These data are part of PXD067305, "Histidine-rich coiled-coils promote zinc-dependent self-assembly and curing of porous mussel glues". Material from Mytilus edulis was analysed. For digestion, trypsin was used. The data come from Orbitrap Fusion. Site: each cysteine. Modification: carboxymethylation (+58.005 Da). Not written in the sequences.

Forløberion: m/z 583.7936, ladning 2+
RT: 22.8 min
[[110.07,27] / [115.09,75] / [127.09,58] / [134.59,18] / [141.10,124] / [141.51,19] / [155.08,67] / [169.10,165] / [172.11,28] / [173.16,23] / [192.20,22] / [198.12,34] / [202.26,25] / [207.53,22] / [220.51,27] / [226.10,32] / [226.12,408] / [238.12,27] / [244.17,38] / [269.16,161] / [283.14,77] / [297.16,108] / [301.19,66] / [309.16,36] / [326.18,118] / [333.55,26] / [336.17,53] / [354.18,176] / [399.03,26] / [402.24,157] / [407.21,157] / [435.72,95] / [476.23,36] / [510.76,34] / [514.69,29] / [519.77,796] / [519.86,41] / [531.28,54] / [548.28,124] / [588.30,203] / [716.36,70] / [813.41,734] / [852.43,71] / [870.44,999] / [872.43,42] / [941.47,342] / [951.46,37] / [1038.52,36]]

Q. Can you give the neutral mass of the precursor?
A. Multiplying (m/z − 1.00728) by 2 gives a neutral mass of 1165.573 Da.

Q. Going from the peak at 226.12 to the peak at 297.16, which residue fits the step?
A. The residue mass of alanine (A) is 71.04, which matches the gap of 71.04.

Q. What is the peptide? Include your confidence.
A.
* AGPAGPQGETGPK (prob. 0.99)

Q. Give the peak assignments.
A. 870.44 -> y9+ | 519.77 -> y11++ | 813.41 -> y8+ | 226.12 -> b3+ | 941.47 -> y10+ | 588.30 -> y6+ | 354.18 -> b5+ | 169.10 -> int. PA | 269.16 -> a4+ | 407.21 -> y8++ | 402.24 -> y4+ | 548.28 -> y12++ | 141.10 -> int. PA-CO | 326.18 -> a5+ | 297.16 -> b4+ | 435.72 -> y9++ | 283.14 -> int. GPQ | 852.43 -> y9-H2O+ | 716.36 -> y7+ | 155.08 -> int. GP | 301.19 -> y3+ | 127.09 -> int. GP-CO | 531.28 -> y5+ | 336.17 -> b5-H2O+ | 244.17 -> y2+ | 1038.52 -> y11+ | 198.12 -> a3+ | 510.76 -> y11-H2O++

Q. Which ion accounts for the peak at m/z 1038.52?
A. It is y11+ at m/z 1038.52: the last 11 residues (PAGPQGETGPK), charge 1+.